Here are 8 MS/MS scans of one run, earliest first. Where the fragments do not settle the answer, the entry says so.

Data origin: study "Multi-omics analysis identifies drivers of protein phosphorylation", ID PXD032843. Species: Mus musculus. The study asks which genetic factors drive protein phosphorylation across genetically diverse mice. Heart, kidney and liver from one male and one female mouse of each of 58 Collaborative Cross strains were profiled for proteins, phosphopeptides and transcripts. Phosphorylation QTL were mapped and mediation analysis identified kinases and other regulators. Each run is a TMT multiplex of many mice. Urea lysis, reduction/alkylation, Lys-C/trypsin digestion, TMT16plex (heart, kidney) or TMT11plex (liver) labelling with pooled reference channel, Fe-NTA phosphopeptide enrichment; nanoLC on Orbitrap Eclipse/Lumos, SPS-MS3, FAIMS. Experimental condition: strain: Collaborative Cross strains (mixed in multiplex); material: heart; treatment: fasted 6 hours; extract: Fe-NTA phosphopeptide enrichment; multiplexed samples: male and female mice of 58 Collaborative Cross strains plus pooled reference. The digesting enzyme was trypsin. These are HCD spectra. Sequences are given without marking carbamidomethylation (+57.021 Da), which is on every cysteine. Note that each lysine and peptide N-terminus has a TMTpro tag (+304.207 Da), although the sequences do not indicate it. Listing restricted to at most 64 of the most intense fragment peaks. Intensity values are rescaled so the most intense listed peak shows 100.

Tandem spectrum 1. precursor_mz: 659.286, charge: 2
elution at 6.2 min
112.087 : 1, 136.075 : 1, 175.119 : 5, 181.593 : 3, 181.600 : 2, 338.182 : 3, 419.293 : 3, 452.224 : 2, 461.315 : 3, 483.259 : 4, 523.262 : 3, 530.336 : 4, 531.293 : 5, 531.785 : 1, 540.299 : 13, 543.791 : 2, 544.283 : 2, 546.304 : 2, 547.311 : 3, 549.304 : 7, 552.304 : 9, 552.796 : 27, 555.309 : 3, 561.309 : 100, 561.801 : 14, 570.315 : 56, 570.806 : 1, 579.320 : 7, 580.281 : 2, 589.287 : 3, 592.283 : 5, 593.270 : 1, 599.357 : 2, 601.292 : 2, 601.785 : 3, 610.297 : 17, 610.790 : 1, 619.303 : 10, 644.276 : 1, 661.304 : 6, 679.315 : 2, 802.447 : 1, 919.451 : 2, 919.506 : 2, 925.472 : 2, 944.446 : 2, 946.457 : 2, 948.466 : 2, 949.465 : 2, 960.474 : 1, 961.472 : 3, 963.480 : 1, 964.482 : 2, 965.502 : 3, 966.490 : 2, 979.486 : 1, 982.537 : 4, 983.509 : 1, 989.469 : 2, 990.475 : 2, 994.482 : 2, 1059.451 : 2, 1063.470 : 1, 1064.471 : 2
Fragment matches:
y1 +R	175.119
y2 +Y	338.182
y3 +N	452.224
y4 +A	523.262
b1 +R	461.315
y5-H3PO4	592.283
b2-H3PO4	530.336
parent-H3PO4++	610.297
imm(R-NH3)	112.087
imm(Y)	136.075
Proposed peptides:
- RS(ph)S(ph)ANYR 90%
Modifications: phosphorylation on S2 and phosphorylation on S3 | Chemical formula: C42[13C]7H83N15[15N]2O21P2 | Calculated mass: 1316.5600 Da | Protein's organism: Mus musculus

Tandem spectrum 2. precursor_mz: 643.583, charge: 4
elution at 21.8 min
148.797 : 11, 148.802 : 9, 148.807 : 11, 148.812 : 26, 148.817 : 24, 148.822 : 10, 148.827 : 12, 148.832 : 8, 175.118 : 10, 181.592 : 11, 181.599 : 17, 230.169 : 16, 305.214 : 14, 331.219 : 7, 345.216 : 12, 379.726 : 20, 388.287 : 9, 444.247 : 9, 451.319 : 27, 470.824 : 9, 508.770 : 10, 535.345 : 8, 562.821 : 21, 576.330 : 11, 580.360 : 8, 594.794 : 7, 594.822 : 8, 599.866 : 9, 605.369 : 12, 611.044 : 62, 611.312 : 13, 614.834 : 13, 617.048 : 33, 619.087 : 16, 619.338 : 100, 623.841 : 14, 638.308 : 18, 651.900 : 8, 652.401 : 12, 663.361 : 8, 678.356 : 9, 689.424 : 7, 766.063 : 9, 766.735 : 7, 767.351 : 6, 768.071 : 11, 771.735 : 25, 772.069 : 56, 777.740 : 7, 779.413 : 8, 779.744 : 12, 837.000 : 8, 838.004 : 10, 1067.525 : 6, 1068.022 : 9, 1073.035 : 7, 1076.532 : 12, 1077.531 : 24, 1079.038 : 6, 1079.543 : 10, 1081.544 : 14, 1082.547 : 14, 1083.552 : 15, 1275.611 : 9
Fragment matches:
y1 +K	451.319
y3++ +GK	470.824
y4++ +E	535.345
y5++ +E	599.866
b3 +RVE	689.424
b3++	345.216
b4-H3PO4++	379.726
b5-H3PO4++	444.247
b6-H3PO4++	508.770
b9-H3PO4	1275.611
b9-H3PO4++	638.308
b11-H3PO4++	767.351
parent-H3PO4++++	619.087
whole tag	305.214
Proposed peptides:
- RVES(ph)EESGDEEGKK 99%
Modifications: phosphorylation on S4 | Chemical formula: C86[13C]21H179N22[15N]6O41P | Calculated mass: 2570.3047 Da | Protein's organism: Mus musculus

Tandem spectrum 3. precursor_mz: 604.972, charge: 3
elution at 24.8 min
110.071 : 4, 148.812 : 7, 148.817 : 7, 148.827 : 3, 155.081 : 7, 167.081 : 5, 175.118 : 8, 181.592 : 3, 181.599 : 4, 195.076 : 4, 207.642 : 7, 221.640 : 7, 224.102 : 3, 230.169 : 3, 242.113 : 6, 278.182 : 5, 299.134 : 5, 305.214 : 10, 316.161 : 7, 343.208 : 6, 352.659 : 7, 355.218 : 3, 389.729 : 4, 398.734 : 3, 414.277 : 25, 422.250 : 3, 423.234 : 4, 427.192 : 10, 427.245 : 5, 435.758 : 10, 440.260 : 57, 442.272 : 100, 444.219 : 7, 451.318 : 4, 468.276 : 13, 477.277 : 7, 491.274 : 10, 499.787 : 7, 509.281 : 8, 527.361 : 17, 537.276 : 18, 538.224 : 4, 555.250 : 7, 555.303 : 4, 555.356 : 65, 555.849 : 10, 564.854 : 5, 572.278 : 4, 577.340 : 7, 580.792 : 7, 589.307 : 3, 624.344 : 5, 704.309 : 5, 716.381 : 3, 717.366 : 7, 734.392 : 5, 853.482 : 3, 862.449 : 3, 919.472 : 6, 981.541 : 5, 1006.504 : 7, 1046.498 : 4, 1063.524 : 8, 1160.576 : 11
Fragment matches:
y1 +R	175.118
y3 +PA	343.208
y4 +P	440.260
y6 +PS(ph)	704.309
y6++	352.659
b1 +H	442.272
b1++	221.640
b2 +L	555.356
b2++	278.182
b4++ +PG	355.218
b5++ +S	398.734
b6 +G	853.482
b6++	427.245
b7 +Q	981.541
b7++	491.274
b8++ +Q	555.303
y4-H2O	422.250
y4-NH3	423.234
y5-H3PO4	509.281
y7-H3PO4	734.392
y8-H3PO4	862.449
y9-H3PO4	919.472
y10-H3PO4	1006.504
y11-H3PO4	1063.524
y12-H3PO4	1160.576
y12-H3PO4++	580.792
b5-H2O++	389.729
a1	414.277
a2	527.361
internal-PG	155.081
internal-PGS-H2O	224.102
internal-PGS	242.113
internal-PGSG	299.134
internal-PGSGQ	427.192
internal-PGSGQQ	555.250
imm(H)	110.071
whole tag	305.214
Proposed peptides:
- HLPGSGQQPS(ph)PPAR 99%
Modifications: phosphorylation on S10 | Chemical formula: C69[13C]7H123N22[15N]2O25P | Calculated mass: 1811.9004 Da | Protein's organism: Mus musculus

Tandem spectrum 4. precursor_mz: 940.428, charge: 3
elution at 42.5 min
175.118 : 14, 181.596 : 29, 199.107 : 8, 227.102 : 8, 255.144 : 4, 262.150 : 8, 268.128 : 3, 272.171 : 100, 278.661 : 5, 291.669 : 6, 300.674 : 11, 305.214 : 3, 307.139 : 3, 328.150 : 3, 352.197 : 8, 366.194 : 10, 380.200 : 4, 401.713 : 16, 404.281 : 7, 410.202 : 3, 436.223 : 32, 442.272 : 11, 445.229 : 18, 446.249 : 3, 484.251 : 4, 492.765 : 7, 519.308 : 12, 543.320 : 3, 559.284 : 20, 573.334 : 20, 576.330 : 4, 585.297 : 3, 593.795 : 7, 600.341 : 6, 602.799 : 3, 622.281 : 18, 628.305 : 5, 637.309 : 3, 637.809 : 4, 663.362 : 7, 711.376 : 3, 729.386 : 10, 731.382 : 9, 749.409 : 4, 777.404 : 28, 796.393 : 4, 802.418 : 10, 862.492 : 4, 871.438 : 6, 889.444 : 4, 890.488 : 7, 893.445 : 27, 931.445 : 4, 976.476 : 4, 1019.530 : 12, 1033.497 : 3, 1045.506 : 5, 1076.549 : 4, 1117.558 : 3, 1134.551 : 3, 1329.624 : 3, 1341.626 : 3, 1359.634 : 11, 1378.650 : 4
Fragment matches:
y1 +R	175.118
y2 +S	262.150
y5 +PTL	573.334
b1 +H	442.272
b2 +T	543.320
b3 +G	600.341
b3++	300.674
b4 +M	731.382
b4++	366.194
b5 +A	802.418
b5++	401.713
b6 +S	889.444
b6++	445.229
b8 +ID	1117.558
b8++	559.284
b9++ +S	602.799
y5-NH3++	278.661
y7-H3PO4	729.386
y9-H3PO4	931.445
y13-H3PO4	1359.634
b3-H2O++	291.669
b6-H2O	871.438
b6-H2O++	436.223
b7-H2O++	492.765
b9-H2O++	593.795
b10-H2O++	637.309
internal-PT	199.107
internal-PE	227.102
internal-PET	328.150
whole tag	305.214
b10-H2O++ isotope	637.809
Proposed peptides:
- HTGMASIDSSAPETTSDSS(ph)PTLSR 80%
- HTGMASIDSSAPETTSDS(ph)SPTLSR 15%
The doubt is over which residue is modified.
Protein's organism: Mus musculus

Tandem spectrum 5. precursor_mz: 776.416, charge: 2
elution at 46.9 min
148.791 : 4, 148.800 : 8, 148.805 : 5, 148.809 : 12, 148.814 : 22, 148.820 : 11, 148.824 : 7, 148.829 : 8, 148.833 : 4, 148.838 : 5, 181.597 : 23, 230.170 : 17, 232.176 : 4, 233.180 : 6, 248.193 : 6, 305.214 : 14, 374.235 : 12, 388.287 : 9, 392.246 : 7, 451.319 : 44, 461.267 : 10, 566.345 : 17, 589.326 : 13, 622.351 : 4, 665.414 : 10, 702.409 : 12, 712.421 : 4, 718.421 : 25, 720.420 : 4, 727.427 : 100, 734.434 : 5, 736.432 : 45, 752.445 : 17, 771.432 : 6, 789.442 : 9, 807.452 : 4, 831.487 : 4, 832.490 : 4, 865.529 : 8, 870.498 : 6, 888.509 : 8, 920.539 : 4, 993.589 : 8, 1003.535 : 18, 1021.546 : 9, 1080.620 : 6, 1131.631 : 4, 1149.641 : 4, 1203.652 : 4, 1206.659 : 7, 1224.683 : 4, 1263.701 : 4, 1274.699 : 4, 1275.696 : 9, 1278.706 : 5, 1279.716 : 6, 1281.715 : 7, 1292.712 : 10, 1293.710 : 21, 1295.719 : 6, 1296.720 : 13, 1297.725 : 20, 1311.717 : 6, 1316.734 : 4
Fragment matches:
y1 +K	451.319
y2 +D	566.345
y3 +V	665.414
y4 +S	752.445
y5 +L	865.529
y7 +GA	993.589
y8 +S	1080.620
y4-H2O	734.434
b2-H3PO4	461.267
b4-H3PO4	589.326
b5-H3PO4	702.409
b6-H3PO4	789.442
b7-H3PO4	888.509
b8-H3PO4	1003.535
parent-H3PO4++	727.427
whole tag	305.214
Proposed peptides:
- S(ph)SGALSVDK 55%
- SS(ph)GALSVDK 40%
The doubt is over which residue is modified.
Protein's organism: Mus musculus

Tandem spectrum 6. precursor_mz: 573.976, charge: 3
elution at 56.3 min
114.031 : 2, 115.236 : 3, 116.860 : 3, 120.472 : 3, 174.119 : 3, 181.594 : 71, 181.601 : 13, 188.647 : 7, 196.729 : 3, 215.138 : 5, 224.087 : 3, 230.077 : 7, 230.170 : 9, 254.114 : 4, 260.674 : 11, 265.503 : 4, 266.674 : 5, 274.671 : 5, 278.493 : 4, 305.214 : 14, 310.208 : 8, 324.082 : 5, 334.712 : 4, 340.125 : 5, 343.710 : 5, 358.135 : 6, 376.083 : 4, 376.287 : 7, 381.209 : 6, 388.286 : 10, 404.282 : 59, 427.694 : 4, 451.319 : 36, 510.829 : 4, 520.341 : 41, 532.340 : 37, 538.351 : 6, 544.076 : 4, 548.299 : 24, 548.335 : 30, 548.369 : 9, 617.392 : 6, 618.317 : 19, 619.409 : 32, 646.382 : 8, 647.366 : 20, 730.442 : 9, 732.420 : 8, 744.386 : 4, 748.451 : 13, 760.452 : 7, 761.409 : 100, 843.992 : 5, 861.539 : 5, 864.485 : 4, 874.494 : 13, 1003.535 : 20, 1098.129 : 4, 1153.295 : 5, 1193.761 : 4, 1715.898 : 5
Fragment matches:
y1 +K	451.319
y2 +S(ph)	618.317
b1 +V	404.282
b2 +Q	532.340
b3 +N	646.382
b4 +D	761.409
b5 +L	874.494
b6 +E	1003.535
y2-H3PO4	520.341
y2-H3PO4++	260.674
y3-H3PO4	619.409
y3-H3PO4++	310.208
y4-H3PO4	748.451
y5-H3PO4	861.539
b4-NH3	744.386
a1	376.287
internal-ND	230.077
internal-QND	358.135
whole tag	305.214
Proposed peptides:
- VQNDLEVS(ph)K 99%
Modifications: phosphorylation on S8 | Chemical formula: C59[13C]14H125N14[15N]4O26P | Calculated mass: 1718.9101 Da | Protein's organism: Mus musculus

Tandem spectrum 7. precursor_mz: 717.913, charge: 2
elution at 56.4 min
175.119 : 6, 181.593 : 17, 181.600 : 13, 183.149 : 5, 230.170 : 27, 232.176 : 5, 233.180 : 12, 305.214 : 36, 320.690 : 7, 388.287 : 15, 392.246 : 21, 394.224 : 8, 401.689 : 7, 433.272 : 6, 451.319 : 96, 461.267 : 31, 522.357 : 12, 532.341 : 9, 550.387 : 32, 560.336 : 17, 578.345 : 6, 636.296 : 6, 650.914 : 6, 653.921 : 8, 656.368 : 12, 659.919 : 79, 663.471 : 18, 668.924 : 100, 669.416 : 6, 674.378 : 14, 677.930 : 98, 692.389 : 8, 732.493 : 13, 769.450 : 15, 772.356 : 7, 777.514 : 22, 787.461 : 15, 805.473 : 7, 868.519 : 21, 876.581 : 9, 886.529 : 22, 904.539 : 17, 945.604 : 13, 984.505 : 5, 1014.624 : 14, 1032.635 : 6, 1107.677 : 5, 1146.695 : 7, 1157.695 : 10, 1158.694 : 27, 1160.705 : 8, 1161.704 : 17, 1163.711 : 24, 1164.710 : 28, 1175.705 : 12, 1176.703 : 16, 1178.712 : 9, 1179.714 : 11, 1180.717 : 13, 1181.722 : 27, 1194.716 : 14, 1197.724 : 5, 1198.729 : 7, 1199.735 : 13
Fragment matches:
y1 +K	451.319
y2 +V	550.387
y3 +L	663.471
y4 +N	777.514
y5 +V	876.581
b1 +S	392.246
b4 +S(ph)VN	772.356
b6 +LV	984.505
y6-H3PO4	945.604
b2-H3PO4	461.267
b3-H3PO4	560.336
b4-H3PO4	674.378
b5-H3PO4	787.461
b6-H3PO4	886.529
parent-H3PO4++	668.924
whole tag	305.214
Proposed peptides:
- SS(ph)VNLVK 99%
Modifications: phosphorylation on S2 | Chemical formula: C48[13C]14H110N11[15N]4O20P | Calculated mass: 1433.8140 Da | Protein's organism: Mus musculus

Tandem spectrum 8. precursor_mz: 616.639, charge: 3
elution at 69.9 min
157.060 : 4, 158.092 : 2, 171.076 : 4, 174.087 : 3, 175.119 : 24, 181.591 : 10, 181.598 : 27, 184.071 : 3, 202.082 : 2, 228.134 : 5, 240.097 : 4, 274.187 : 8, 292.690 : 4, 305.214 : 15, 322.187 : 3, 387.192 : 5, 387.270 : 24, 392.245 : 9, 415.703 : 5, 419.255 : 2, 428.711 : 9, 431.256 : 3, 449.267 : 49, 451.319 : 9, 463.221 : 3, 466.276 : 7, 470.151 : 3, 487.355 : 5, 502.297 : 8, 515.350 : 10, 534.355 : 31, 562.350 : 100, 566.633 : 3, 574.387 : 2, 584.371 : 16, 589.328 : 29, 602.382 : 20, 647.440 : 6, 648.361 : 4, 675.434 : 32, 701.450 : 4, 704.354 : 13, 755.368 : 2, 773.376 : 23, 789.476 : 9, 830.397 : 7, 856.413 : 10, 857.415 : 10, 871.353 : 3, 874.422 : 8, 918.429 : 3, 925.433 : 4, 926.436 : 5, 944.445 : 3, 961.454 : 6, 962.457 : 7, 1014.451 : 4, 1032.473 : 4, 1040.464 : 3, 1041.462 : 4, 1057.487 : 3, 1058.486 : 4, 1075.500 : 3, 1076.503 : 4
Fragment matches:
y1 +R	175.119
y2 +V	274.187
y3 +L	387.270
y4 +D	502.297
y5 +S	589.328
y6 +D	704.354
y7 +S(ph)	871.353
b1 +S	392.245
b2 +G	449.267
b3 +L	562.350
b4 +L	675.434
b5 +N	789.476
y1-NH3	158.092
y7-H3PO4	773.376
y7-H3PO4++	387.192
y8-H3PO4	874.422
y9-H3PO4	961.454
y10-H3PO4	1075.500
b2-H2O	431.256
a3	534.355
a4	647.440
internal-NS-CO	174.087
internal-NS-H2O	184.071
internal-NS	202.082
internal-LN	228.134
whole tag	305.214
y9-H3PO4 isotope	962.457
y10-H3PO4 isotope	1076.503
Proposed peptides:
- SGLLNSTS(ph)DSDLVR 98%
Modifications: phosphorylation on S8 | Chemical formula: C67[13C]7H128N19[15N]2O31P | Calculated mass: 1846.8998 Da | Protein's organism: Mus musculus